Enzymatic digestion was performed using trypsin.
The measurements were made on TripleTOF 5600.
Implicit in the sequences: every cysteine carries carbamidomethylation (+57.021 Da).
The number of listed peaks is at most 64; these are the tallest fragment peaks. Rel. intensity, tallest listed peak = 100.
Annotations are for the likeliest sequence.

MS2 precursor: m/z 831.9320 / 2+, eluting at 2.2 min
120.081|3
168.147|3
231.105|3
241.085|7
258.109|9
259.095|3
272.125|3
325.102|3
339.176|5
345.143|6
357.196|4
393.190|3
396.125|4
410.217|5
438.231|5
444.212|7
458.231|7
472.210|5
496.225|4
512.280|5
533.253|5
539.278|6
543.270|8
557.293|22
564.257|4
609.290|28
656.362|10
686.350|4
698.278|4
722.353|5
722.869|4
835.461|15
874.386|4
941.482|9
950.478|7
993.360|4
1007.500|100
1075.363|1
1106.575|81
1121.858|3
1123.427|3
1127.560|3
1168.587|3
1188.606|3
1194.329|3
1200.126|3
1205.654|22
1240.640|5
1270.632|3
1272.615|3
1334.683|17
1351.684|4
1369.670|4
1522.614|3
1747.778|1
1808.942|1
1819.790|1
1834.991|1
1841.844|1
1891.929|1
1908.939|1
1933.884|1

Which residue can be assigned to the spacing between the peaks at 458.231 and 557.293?
The residue matching the gap of 99.062 is valine (V), residue mass 99.068.

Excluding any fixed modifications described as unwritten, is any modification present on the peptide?
None.

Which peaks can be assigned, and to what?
[(609.290, "y5"), (835.461, "y7"), (950.478, "y8"), (1007.500, "y9"), (1106.575, "y10"), (1205.654, "y11"), (1334.683, "y12"), (458.231, "b4"), (557.293, "b5"), (656.362, "b6"), (941.482, "b9"), (1240.640, "b12"), (1369.670, "b13"), (1188.606, "y11-NH3"), (722.869, "y13-H2O^2"), (539.278, "b5-H2O"), (1351.684, "b13-H2O"), (258.109, "internal QE"), (259.095, "internal EE"), (272.125, "internal VGD"), (345.143, "internal SQE"), (444.212, "internal SQEV"), (120.081, "imm F")]

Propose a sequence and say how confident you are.
ISQEVVGDLLGEEFK
Probability: 99%